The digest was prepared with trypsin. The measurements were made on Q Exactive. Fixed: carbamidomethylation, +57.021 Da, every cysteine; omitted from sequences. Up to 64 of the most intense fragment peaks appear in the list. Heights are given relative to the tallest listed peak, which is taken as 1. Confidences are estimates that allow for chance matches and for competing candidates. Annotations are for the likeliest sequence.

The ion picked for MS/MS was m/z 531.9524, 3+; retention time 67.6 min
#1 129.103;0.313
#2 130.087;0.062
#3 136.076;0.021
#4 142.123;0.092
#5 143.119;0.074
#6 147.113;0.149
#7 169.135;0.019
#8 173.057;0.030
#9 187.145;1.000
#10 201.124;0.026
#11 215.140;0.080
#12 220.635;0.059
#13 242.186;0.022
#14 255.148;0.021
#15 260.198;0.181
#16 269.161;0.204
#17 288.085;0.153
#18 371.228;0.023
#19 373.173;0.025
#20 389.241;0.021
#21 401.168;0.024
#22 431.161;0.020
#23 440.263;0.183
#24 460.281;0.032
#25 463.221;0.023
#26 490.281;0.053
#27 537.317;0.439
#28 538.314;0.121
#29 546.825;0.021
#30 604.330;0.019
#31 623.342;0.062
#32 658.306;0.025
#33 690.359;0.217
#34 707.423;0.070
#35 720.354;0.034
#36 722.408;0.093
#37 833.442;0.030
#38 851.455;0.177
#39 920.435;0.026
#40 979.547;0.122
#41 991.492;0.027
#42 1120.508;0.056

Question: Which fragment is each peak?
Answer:
147.113	y1 +K
260.198	y2 +L
389.241	y3 +E
460.281	y4 +A
623.342	y5 +Y
722.408	y6 +V
851.455	y7 +E
979.547	y8 +K
490.281	y8++
546.825	y9++ +I
604.330	y10++ +D
690.359	y12++ +GD
215.140	b2 +TI
129.103	y1-H2O
130.087	y1-NH3
242.186	y2-H2O
371.228	y3-H2O
833.442	y7-H2O
538.314	y9-NH3++
187.145	a2
173.057	int GD
288.085	int GDD
401.168	int IGDD
463.221	int EVYA
136.076	Y immonium

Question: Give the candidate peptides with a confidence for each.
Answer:
- TIGDDIKEVYAELK (confidence 99%)